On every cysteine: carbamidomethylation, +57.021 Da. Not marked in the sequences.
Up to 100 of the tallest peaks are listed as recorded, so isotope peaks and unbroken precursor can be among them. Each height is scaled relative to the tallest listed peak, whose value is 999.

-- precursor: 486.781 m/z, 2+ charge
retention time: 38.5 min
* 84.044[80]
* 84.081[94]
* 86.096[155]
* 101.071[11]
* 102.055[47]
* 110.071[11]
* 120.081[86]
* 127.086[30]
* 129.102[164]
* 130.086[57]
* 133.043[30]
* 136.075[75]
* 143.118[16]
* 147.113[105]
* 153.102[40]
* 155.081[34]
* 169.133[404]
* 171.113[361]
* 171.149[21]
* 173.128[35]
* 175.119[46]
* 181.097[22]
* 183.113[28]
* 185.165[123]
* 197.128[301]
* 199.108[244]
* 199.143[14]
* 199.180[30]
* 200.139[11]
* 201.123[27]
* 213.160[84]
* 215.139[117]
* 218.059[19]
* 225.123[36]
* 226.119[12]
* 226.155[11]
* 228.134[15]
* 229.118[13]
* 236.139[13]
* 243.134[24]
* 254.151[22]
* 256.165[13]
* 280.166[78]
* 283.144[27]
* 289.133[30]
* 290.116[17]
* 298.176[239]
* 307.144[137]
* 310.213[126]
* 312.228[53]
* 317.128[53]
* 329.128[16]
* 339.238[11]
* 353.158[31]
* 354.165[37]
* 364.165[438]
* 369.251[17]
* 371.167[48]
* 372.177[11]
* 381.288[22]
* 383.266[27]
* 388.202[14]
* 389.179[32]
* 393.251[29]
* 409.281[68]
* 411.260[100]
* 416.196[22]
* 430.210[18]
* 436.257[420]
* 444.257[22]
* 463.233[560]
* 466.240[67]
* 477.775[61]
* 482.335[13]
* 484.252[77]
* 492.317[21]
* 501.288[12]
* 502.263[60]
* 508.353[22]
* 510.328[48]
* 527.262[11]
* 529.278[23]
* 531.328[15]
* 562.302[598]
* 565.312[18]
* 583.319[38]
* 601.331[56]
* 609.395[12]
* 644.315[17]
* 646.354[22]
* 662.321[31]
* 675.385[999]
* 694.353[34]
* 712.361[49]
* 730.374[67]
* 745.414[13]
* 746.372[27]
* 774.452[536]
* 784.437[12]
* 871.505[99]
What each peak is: imm. K-NH3 at 84.081, imm. L/I at 86.096, y1-H2O at 129.102, y1-NH3 at 130.086, imm. C(cam) at 133.043, y1 at 147.113, PV-CO internal at 169.133, a2 at 171.113, VV-CO internal at 171.149, b2-H2O at 181.097, VL-CO internal at 185.165, PV internal at 197.128, b2 at 199.108, VV internal at 199.143, VL internal at 213.160, GC internal at 218.059, VVG internal at 256.165, b3-H2O at 280.166, y2-H2O at 289.133, y2-NH3 at 290.116, b3 at 298.176, y2 at 307.144, PVL internal at 310.213, VLV internal at 312.228, VGC internal at 317.128, y3 at 364.165, LVVG internal at 369.251, a4 at 383.266, b4-H2O at 393.251, PVLV internal at 409.281, b4 at 411.260, VVGC internal at 416.196, y8²⁺ at 436.257, y4 at 463.233, parent-H2O²⁺ at 477.775, a5 at 482.335, b5-H2O at 492.317, PVLVV internal at 508.353, b5 at 510.328, y5 at 562.302, b6 at 609.395, y6 at 675.385, y7 at 774.452, y8 at 871.505
Call: TPVLVVGCK
Chance of being right: 99%
Close rivals: none in contention
Formula: C43H77N11O12S | Calculated mass: 971.5474 Da | Share of listed intensity explained: 80% | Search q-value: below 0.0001 | Protein: Mitochondrial Rho GTPase (KIW84_061693, A0A9D4W4X0) | Location: 117-125 | Protein's organism: Pisum sativum | Measured neutral mass: 971.547 Da | Residues whose order the peaks leave open: none

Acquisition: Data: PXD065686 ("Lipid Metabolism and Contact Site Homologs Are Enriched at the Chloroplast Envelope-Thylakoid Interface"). Taxonomy: Lathyrus oleraceus. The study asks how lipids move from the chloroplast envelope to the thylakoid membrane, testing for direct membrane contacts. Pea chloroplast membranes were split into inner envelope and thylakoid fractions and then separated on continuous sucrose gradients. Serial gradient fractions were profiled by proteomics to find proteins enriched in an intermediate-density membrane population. Recorded for this sample: material: chloroplast membrane fraction; extract: sucrose gradient membrane fraction, in-gel tryptic digest. Digested with trypsin. The mass spectrometer used for acquisition was Orbitrap Eclipse.